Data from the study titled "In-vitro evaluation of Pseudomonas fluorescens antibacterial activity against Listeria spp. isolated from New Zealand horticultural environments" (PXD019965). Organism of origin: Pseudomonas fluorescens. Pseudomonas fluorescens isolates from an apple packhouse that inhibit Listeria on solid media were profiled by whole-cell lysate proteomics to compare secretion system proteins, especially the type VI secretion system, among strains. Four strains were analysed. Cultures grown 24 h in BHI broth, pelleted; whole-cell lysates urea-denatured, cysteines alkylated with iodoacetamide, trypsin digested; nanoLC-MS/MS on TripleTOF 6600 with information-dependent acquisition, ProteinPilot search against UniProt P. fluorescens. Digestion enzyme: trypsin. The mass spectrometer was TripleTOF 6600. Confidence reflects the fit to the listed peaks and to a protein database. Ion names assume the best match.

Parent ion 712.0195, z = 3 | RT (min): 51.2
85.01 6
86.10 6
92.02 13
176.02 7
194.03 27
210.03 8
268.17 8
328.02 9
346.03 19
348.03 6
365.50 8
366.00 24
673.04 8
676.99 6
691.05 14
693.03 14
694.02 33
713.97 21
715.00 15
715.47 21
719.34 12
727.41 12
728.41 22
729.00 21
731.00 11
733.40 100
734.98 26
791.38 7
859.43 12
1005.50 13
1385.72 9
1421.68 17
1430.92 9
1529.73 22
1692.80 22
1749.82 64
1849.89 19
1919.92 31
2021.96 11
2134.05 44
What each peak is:
1529.73 y15
1692.80 y16
1749.82 y17
1919.92 y19
268.17 b3-H2O
2134.05 p
86.10 L/I immonium
Plausible peptides:
- ITAVGYGESRPVADNATEAGR, probability 60%
- anything else, probability 40%
Neutral mass: 2133.037 Da